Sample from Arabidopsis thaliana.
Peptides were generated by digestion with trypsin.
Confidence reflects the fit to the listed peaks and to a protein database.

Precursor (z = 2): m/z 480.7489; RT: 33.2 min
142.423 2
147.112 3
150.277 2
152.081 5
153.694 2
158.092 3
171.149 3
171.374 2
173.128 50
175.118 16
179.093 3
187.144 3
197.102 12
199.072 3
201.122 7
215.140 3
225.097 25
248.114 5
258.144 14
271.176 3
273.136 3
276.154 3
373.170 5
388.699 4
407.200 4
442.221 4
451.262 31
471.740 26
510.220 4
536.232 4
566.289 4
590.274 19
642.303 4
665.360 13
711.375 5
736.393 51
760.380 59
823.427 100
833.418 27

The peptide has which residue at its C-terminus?
Arginine [R].

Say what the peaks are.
{"y1 +R": 175.118, "y3 +YI": 451.262, "y4 +D": 566.289, "y5 +V": 665.360, "y6 +A": 736.393, "y7 +S": 823.427, "b2 +HS": 225.097, "y1-NH3": 158.092, "y2-NH3": 271.176, "a2": 197.102, "precursor-H2O++": 471.740, "internal-SAV": 258.144, "internal-SAVD": 373.170}

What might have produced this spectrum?
HSAVDYIR
P(correct): 99%

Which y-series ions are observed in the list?
y1, y3, y4, y5, y6 and y7.

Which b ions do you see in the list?
b2.

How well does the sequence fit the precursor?
+0.8 ppm, based on a calculated m/z of 480.7485.

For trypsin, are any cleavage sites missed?
None present.